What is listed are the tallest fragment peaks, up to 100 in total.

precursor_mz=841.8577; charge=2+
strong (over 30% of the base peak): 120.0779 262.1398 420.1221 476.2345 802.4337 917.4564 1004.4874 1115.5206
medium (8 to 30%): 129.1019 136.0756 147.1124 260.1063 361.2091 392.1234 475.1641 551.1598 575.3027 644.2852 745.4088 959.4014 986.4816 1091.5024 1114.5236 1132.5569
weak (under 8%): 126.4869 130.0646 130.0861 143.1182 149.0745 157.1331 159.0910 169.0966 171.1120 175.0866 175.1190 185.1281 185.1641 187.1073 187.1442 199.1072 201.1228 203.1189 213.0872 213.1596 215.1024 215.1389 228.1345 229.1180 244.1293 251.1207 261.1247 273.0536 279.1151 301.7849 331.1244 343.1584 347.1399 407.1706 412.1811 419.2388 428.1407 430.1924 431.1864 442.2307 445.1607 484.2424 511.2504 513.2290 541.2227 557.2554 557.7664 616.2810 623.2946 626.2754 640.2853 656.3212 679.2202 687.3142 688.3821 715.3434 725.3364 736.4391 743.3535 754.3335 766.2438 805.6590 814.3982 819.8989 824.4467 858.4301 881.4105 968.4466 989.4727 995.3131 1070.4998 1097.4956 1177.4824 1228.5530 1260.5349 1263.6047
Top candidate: C[+39.9949]EFMQSDGGLVDVDK - fair, 75%
Observed mass: 1681.701 Da
Explained peaks: 129.1019 y1-H2O | 130.0861 y1-NH3 | 143.1182 internal-GL-CO | 147.1124 y1 | 171.1120 internal-GL | 185.1641 internal-LV-CO | 187.1073 internal-VD-CO | 213.1596 internal-LV | 215.1024 internal-VD | 228.1345 internal-GGL | 244.1293 y2-H2O | 251.1207 internal-FM-CO | 260.1063 internal-MQ | 262.1398 y2 | 273.0536 b2 | 279.1151 internal-FM | 331.1244 internal-QSD | 343.1584 internal-DGGL | 347.1399 internal-MQS | 361.2091 y3 | 392.1234 a3 | 420.1221 b3 | 476.2345 y4 | 551.1598 b4 | 557.7664 y11-H2O++ | 575.3027 y5 | 623.2946 y12-H2O++ | 679.2202 b5 | 688.3821 y6 | 745.4088 y7 | 802.4337 y8 | 917.4564 y9 | 986.4816 y10-H2O | 995.3131 b9 | 1004.4874 y10 | 1115.5206 y11-NH3 | 1132.5569 y11

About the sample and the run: Organism of origin: Sordaria macrospora. Sample details: strain: R19027 (wild type); genotype: wild type; genome: PRJNA391581; material: mycelium; time: 7 days; medium: BMM liquid medium; method: trypsin digestion, pH 8. The peptides result from digestion with trypsin.